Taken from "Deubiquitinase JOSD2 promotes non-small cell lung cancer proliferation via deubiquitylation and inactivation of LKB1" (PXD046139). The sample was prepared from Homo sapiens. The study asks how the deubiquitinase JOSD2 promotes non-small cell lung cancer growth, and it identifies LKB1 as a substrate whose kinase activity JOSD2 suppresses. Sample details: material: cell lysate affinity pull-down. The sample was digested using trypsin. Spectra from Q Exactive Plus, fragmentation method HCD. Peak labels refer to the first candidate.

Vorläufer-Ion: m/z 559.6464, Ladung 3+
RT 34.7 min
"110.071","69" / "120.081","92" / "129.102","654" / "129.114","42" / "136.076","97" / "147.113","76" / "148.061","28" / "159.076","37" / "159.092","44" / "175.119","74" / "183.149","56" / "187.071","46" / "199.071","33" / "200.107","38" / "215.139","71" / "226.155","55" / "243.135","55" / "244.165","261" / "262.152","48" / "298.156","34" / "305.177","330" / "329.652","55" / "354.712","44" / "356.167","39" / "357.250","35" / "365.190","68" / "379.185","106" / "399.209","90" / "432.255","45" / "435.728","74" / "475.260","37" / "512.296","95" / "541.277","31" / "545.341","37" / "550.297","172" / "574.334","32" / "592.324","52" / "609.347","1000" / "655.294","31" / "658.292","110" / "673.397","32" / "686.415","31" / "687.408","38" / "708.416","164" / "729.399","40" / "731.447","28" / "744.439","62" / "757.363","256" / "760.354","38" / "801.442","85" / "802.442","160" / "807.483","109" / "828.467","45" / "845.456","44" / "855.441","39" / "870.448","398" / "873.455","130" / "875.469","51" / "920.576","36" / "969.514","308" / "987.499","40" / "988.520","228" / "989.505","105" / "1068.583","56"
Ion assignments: 175.119 (y1 +R); 262.152 (y2 +S); 399.209 (y3 +H); 200.107 (y3++); 512.296 (y4 +L); 609.347 (y5 +P); 305.177 (y5++); 708.416 (y6 +V); 354.712 (y6++); 807.483 (y7 +V); 920.576 (y8 +L); 199.071 (b2 +[Delta:H(2)C(2)]-DG); 658.292 (b6); 329.652 (b6++); 757.363 (b7 +V); 379.185 (b7++); 870.448 (b8 +L); 435.728 (b8++); 969.514 (b9 +V); 1068.583 (b10 +V); 592.324 (y5-NH3); 110.071 (immonium H); 129.114 (immonium R)
Rank 1: [Delta:H(2)C(2)]-DGPPHQVLVVPLHSR
Conf.: moderate, 80%
Alternatives: anything else (very low, 20%)
Observed mass: 1675.917 Da